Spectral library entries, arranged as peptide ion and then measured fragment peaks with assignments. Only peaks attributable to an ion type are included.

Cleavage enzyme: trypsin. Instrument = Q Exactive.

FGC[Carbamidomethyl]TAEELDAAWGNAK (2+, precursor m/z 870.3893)
159.092 15 imm. W
173.092 14 internal TA
205.098 16 b2
218.151 34 y2
234.090 8 internal C[Carbamidomethyl]T-CO
262.087 14 internal C[Carbamidomethyl]T
315.171 7 y3-NH3
319.107 8 internal GC[Carbamidomethyl]T
330.132 10 internal AEE
332.194 14 y3
337.136 14 a3
365.129 67 b3
372.188 8 y4-NH3
389.218 100 y4
429.192 11 internal AWGN
558.265 28 y5-NH3
575.298 93 y5
646.332 51 y6
717.371 47 y7
832.392 68 y8
945.487 46 y9
1074.523 71 y10
1185.549 29 y11-H2O
1203.581 53 y11
1274.594 68 y12
1375.665 51 y13
Conf.: 99%

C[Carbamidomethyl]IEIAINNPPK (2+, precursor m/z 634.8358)
129.102 35 y1-H2O
130.086 10 y1-NH3
133.043 9 a1
147.113 9 y1
244.166 11 y2
246.127 100 a2
274.122 16 b2
341.219 27 y3
753.421 12 y7
995.549 31 y9
Conf.: 99%

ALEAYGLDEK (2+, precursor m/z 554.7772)
157.134 100 a2
171.113 10 internal GL
173.094 4 internal EA-CO
185.129 51 b2
193.098 10 internal YG-CO
201.087 5 internal EA
215.140 5 internal LE-CO
221.092 4 internal YG
243.134 4 internal LE
258.145 16 y2-H2O
276.156 18 y2
286.139 4 internal GLD
314.174 18 b3
373.174 4 y3-H2O
391.182 19 y3
415.184 4 internal GLDE
449.205 15 internal YGLD
504.264 10 y4
561.288 29 y5
724.352 28 y6
795.389 33 y7
906.424 9 y8-H2O
924.433 30 y8
Conf.: 99%

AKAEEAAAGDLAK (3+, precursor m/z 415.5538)
200.139 21 b2
201.124 18 y2-NH3
218.151 69 y2
244.094 25 internal AGD
331.233 16 y3
357.178 23 internal AGDL
400.223 22 b4
503.285 100 y5
529.263 27 b5
574.319 92 y6
600.298 28 b6
645.360 50 y7
Conf.: 99%